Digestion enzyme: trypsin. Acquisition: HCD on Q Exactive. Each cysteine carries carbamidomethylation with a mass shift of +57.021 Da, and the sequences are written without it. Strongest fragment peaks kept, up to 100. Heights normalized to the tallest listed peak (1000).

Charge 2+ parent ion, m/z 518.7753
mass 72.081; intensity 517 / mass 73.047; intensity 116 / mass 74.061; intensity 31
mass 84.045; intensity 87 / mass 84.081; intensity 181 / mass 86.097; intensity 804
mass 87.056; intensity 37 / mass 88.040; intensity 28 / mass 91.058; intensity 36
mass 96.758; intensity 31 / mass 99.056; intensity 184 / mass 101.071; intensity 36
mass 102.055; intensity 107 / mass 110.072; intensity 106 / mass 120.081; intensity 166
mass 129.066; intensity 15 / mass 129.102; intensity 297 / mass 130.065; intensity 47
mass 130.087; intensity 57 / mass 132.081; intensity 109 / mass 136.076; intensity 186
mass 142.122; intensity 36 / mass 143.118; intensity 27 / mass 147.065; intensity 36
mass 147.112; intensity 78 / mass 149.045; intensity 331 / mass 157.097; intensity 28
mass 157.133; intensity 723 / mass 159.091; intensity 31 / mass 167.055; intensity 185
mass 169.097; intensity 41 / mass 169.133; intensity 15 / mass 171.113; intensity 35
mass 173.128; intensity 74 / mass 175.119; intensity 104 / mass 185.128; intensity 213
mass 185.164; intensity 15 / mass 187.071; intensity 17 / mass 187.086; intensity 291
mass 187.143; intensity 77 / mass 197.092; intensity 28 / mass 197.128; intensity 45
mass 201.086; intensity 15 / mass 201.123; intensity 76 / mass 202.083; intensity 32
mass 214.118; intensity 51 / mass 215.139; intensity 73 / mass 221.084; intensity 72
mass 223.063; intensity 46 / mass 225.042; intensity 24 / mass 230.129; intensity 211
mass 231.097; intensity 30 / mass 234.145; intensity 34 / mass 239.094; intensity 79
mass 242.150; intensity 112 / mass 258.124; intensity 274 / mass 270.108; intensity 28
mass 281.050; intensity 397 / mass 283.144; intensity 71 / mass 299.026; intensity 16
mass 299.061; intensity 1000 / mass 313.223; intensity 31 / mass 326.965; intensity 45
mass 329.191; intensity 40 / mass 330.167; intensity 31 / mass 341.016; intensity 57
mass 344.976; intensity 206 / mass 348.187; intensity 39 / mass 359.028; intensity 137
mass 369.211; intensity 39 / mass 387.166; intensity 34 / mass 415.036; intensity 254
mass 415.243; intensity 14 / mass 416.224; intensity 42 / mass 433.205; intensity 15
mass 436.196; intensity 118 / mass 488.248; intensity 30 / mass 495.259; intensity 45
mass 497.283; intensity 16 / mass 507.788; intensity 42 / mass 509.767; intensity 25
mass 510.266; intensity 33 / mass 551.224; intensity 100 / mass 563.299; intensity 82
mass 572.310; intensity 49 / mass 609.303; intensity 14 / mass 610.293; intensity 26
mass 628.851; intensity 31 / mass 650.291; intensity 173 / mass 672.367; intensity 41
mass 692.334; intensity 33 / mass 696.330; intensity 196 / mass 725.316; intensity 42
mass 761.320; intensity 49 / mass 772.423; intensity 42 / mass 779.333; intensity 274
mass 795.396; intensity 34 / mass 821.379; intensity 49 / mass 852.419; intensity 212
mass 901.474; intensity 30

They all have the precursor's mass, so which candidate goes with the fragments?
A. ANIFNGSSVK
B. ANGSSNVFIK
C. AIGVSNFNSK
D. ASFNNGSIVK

Best fit: C

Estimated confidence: 0.99
Annotation: V immonium (72.081) | K-NH3 immonium (84.081) | L/I immonium (86.097) | N immonium (87.056) | F immonium (120.081) | y1-H2O (129.102) | y1-NH3 (130.087) | y1 (147.112) | a2 (157.133) | b2 (185.128) | y2 (234.145) | b3 (242.150) | y3 (348.187) | y4 (495.259) | parent-H2O^2 (509.767) | parent-NH3^2 (510.266) | y5 (609.303) | y6 (696.330) | y7 (795.396) | y8 (852.419)